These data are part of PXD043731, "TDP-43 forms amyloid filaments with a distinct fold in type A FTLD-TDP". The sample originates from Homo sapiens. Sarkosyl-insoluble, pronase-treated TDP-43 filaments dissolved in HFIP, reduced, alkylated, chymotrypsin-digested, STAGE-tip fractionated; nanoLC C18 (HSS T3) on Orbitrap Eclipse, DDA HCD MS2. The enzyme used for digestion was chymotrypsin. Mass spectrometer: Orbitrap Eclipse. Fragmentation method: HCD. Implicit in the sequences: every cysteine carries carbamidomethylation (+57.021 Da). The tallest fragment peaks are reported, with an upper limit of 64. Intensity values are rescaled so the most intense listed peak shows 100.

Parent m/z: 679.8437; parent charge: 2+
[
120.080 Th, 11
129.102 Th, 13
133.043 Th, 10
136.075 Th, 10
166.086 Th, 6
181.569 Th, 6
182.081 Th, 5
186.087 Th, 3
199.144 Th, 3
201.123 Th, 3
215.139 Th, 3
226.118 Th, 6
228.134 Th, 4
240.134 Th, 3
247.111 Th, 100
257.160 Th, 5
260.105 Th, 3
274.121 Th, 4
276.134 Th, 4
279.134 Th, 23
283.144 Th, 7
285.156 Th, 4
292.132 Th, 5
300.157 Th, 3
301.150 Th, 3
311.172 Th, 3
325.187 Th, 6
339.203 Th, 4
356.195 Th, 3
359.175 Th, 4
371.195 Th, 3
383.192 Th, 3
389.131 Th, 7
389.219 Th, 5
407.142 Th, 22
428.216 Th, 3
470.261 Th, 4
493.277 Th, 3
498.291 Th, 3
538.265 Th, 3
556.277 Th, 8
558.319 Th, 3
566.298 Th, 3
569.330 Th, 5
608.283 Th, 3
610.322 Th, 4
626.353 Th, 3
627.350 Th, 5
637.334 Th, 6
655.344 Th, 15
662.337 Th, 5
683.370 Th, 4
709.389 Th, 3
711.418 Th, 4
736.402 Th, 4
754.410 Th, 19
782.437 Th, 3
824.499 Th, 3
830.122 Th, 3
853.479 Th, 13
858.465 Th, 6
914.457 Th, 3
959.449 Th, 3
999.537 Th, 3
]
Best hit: GAGVAEAVVVVCPM (firm)
Modified residues: only the fixed ones; Formula: C58H99N15O18S2; Monoisotopic mass: 1357.6734 Da; Mass error: -0.4 ppm; Explained intensity: 54%; Source protein: Tricarboxylate transport protein, mitochondrial (SLC25A1, P53007); Protein's organism: Homo sapiens; Order not fixed by the main ion series: G1-G3, E6-A7, P13-M14
What each peak is: y2 = 247.11 | y3 = 407.14 | b9 = 754.41 | b8 = 655.34 | b10 = 853.48 | imm(C(cam)) = 133.04 | b7 = 556.28 | y3-H2O = 389.13 | b8-H2O = 637.33 | a4 = 257.16 | a8 = 627.35 | AGV internal = 228.13 | b4 = 285.16 | VVC internal = 359.18 | b9-H2O = 736.40 | b7-H2O = 538.27 | VAEA internal = 371.20 | VV internal = 199.14 | b3 = 186.09 | b5 = 356.20 | VC internal = 260.11 | VAE internal = 300.16